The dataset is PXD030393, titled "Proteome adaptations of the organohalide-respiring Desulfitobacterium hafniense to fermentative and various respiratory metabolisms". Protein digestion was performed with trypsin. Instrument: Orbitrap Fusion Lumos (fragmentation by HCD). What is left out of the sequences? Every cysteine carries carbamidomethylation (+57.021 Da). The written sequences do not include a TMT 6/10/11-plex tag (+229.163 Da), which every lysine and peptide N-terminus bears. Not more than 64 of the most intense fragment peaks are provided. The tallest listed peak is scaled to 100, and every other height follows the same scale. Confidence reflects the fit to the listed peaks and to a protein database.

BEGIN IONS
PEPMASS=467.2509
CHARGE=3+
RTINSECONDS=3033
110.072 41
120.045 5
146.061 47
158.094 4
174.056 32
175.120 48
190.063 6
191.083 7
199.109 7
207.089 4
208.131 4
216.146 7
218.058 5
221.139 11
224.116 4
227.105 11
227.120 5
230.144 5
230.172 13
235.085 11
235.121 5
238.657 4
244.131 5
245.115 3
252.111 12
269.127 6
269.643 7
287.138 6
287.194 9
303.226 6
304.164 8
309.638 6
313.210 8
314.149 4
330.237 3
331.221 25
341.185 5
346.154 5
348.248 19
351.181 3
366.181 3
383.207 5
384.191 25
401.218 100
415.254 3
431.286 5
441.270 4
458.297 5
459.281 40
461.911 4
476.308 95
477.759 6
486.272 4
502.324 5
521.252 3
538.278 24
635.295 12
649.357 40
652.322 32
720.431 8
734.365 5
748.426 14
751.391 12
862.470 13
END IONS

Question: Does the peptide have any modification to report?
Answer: Yes, the peptide has oxidation to kynurenine on W3.

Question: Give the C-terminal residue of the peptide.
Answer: R (arginine).

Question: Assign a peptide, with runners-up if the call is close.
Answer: TQW(+3.99)VNHPER (confidence 90%)

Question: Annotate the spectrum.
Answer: 110.072 (immonium H), 158.094 (y1-NH3), 175.120 (y1), 199.109 (internal-PE-CO), 224.116 (internal-NH-CO), 227.105 (internal-PE), 230.172 (intact tag), 235.121 (internal-HP), 252.111 (internal-NH), 269.643 (y4++), 287.138 (y2-NH3), 303.226 (a1), 304.164 (y2), 331.221 (b1), 351.181 (internal-VNH), 383.207 (y3-H2O), 384.191 (y3-NH3), 401.218 (y3), 431.286 (a2), 441.270 (b2-H2O), 459.281 (b2), 521.252 (y4-NH3), 538.278 (y4), 635.295 (y5-NH3), 649.357 (b3), 652.322 (y5), 720.431 (a4), 734.365 (y6-NH3), 748.426 (b4), 751.391 (y6), 862.470 (b5)

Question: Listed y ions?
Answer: y1, y2, y3, y4, y5 and y6.

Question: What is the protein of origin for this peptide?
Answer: Molybdopterin oxidoreductase (Dhaf_3471, B8FQ28), residues 96 to 104.

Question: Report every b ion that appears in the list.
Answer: b1, b2, b3, b4 and b5.